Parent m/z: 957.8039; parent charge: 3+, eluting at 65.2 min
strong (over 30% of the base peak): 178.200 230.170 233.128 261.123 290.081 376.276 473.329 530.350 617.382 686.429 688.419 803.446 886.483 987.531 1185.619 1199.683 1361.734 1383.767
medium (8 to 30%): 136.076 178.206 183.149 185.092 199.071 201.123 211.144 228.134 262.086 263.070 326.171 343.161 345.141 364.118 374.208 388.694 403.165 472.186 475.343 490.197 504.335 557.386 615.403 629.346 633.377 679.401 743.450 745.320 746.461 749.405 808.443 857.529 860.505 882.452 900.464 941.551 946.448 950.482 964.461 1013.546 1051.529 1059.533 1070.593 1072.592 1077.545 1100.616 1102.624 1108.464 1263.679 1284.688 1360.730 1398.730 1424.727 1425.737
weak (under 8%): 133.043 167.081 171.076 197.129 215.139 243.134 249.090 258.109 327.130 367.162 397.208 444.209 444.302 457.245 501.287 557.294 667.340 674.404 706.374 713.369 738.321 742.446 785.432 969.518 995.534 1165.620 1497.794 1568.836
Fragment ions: y1 (376.276) | y2 (473.329) | y3 (530.350) | y4 (617.382) | y5 (688.419) | y6 (803.446) | y7 (950.482) | y8 (1051.529) | y11 (1424.727) | b2 (290.081) | b3 (403.165) | b4 (490.197) | y6-18 (785.432) | y7-64 (886.483) | y8-64 (987.531) | y9-64 (1100.616) | y10-64 (1263.679) | y11-64 (1360.730) | b4-18 (472.186) | b7-18 (745.320) | a1 (133.043) | a2 (262.086) | QTD-18 internal (327.130) | DIN internal (343.161) | QTD internal (345.141) | TM[Oxidation]D internal (364.118) | LPY internal (374.208) | VQTD internal (444.209) | immonium Y (136.076) | tag ion (230.170) | y11-64 iso1 (1361.734) | y11 iso1 (1425.737)
Assignment: C[Carbamidomethyl]ELSSSVQTDINLPYLTM[Oxidation]DASGPK[TMT6plex] [secure, 99%]
Chemical formula: C119[13C]4H200N29[15N]O44S2 | Matched intensity: 48% | Bonds covered: 12 of 23 | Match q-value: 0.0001 | Protein: Stress-70 protein, mitochondrial (Hspa9, P38647) | Position in protein: 317-340 | Species: Mus musculus | Precursor neutral mass: 2870.390 Da | Order taken from the database: C1-E2, S5-L13, P14-L16

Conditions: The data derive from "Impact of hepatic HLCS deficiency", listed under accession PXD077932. organism=Mus musculus. Experimental condition: run type: fraction series; material: liver; genotype: Hlcs floxed; time: 24 h fasted; tmt mix: eGFP-injected control and iCre-injected Hlcs liver knockout; fraction: 15. Peptides were produced with trypsin as the protease. Setup: Orbitrap Fusion Lumos, HCD.